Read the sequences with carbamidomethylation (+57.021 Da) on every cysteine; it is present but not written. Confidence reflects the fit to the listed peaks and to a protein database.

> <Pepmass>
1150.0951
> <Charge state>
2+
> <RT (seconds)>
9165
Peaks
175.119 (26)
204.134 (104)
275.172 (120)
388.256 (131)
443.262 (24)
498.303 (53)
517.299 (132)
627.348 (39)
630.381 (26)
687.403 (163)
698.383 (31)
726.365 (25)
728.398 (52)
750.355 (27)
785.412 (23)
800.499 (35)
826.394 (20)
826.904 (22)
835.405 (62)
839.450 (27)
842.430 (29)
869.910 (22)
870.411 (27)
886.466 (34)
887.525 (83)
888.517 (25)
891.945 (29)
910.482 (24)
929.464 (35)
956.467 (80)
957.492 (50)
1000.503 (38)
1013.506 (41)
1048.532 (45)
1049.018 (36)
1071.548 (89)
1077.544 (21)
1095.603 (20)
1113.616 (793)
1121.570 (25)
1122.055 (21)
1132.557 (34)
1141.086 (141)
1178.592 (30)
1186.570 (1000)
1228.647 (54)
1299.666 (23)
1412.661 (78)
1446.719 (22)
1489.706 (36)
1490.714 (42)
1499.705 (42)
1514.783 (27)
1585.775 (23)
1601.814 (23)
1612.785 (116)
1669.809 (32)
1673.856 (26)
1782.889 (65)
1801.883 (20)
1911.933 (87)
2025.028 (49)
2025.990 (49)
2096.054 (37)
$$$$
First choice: LIRDEASGSAADPESIGIELAGK (99%)
Share of listed intensity explained: 84%; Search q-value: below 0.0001; Observed mass: 2298.176 Da; Stretches of unproven order: L1-D4, P13-E14, G22-K23
Explained peaks:
mz,ion
1186.57,b12
1113.62,y11
687.40,y7
1141.09,prec-H2O 2+
517.30,y5
388.26,y4
275.17,y3
1612.79,b16
204.13,y2
1071.55,b11
1911.93,b19
887.53,y9
956.47,b19 2+
1412.66,b14
1782.89,b18
835.41,b17 2+
1228.65,y12
498.30,b4
2025.03,b20
1048.53,b21 2+
1499.71,b15
627.35,b5
1000.50,b10
2096.05,b21
800.50,y8
929.46,b9
1669.81,b17
698.38,b6
891.95,b18 2+
842.43,b8
1514.78,y16
750.36,b15 2+
630.38,y6
785.41,b7
1601.81,y17
1299.67,y13
826.90,b17-NH3 2+
1095.60,y11-H2O
826.39,b17-H2O 2+
1801.88,y19

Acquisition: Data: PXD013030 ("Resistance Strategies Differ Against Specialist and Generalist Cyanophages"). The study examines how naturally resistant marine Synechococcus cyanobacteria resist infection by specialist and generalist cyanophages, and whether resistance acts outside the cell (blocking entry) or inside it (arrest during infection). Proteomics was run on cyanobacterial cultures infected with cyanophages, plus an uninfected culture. Conditions of this sample: organism: Synechococcus; treatment: cyanophage infection. Digestion: trypsin. These are HCD spectra acquired on Q Exactive.